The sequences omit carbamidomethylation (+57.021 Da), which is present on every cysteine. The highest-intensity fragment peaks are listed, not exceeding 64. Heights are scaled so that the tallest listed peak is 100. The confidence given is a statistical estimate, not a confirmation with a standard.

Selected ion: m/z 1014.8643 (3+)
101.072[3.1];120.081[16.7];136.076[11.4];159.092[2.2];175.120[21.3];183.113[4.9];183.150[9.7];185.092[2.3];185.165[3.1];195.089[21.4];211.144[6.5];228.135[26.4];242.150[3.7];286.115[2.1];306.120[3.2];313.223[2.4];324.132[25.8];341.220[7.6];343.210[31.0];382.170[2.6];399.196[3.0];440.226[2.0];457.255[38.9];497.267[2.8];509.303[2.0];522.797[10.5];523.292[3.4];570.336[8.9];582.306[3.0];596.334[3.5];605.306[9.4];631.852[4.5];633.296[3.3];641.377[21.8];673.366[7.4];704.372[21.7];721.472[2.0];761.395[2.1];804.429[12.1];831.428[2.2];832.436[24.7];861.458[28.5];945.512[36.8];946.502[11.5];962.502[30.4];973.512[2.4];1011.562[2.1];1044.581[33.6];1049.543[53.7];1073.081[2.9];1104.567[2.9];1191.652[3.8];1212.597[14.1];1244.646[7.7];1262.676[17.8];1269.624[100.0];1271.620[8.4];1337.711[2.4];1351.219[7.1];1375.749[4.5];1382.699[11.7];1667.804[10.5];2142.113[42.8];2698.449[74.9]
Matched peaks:
m/z 175.120: y(1) +R
m/z 343.210: y(3) +PA
m/z 457.255: y(4) +N
m/z 570.336: y(5) +I
m/z 641.377: y(6) +A
m/z 804.429: y(7) +Y
m/z 861.458: y(8) +G
m/z 962.502: y(9) +T
m/z 1049.543: y(10) +S
m/z 1212.597: y(11) +Y
m/z 1269.624: y(12) +G
m/z 1382.699: y(13) +I
m/z 1667.804: y(16) +GNN
m/z 195.089: b(2) +GH
m/z 324.132: b(3) +E
m/z 605.306: b(6) +PLA
m/z 704.372: b(7) +V
m/z 761.395: b(8) +G
m/z 832.436: b(9) +A
m/z 945.512: b(10) +L
m/z 1044.581: b(11) +V
m/z 522.797: b(11)²⁺
m/z 1191.652: b(12) +F
m/z 596.334: b(12)²⁺
m/z 1262.676: b(13) +A
m/z 631.852: b(13)²⁺
m/z 1375.749: b(14) +I
m/z 440.226: y(4)-NH3
m/z 1351.219: y(27)-H2O²⁺
m/z 306.120: b(3)-H2O
m/z 183.150: internal PL-CO
m/z 211.144: internal PL
m/z 228.135: internal NI
m/z 242.150: internal GAL
m/z 286.115: internal GNN
m/z 341.220: internal LAVG
m/z 399.196: internal IGNN
m/z 120.081: Imm-F
m/z 136.076: Imm-Y
Call: GHEPLAVGALVFAIGNNIGYSTGYAINPAR
Match confidence: near certain
Other contenders: nothing close
Modifications: none
Elemental formula: C138H212N38O40
Precursor error: -0.4 ppm
Explained intensity: 77%
Cleavages seen: 23 of 29
Precursor neutral mass: 3041.571 Da

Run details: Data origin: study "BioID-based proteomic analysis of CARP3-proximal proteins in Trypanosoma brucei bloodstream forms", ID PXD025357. Sample: Trypanosoma brucei. The sample: material: cells; time: bloodstream form. The digesting enzyme was trypsin. The instrument was Q Exactive. Fragment m/z values are singly charged equivalents where a charge could be assigned, and as recorded otherwise.